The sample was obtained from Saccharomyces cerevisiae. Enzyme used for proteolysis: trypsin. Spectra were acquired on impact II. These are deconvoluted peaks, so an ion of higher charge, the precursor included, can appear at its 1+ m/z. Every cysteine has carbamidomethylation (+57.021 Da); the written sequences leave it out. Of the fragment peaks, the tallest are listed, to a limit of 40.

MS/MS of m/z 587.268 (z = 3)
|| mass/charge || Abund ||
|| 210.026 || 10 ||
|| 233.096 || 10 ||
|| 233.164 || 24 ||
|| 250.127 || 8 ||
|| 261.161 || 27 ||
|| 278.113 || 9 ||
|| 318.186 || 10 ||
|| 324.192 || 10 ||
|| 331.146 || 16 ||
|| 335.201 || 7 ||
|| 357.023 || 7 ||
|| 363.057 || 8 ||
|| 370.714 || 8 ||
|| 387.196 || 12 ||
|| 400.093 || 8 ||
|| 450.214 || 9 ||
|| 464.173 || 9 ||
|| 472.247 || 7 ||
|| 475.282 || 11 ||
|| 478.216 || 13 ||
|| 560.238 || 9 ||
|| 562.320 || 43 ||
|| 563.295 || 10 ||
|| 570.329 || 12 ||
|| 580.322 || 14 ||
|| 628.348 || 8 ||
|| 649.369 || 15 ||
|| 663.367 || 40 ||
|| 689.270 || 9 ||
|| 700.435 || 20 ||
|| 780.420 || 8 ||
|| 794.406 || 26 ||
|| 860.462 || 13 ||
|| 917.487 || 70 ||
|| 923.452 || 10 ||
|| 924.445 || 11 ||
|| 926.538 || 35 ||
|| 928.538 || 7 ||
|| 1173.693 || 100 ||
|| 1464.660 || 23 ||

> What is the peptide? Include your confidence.
YNGEELMEMTSSQIK [99%]

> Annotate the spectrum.
278.113 = b2, 464.173 = b4, 475.282 = y4, 562.320 = y5, 663.367 = y6, 689.270 = b6-NH3, 794.406 = y7, 923.452 = y8, 1464.660 = y13-H2O

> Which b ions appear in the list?
b2 and b4.

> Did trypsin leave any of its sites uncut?
None present.

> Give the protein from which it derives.
ATP-dependent RNA helicase SUV3, mitochondrial (SUV3, P32580), residues 479 to 493.

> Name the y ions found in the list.
y4, y5, y6, y7 and y8.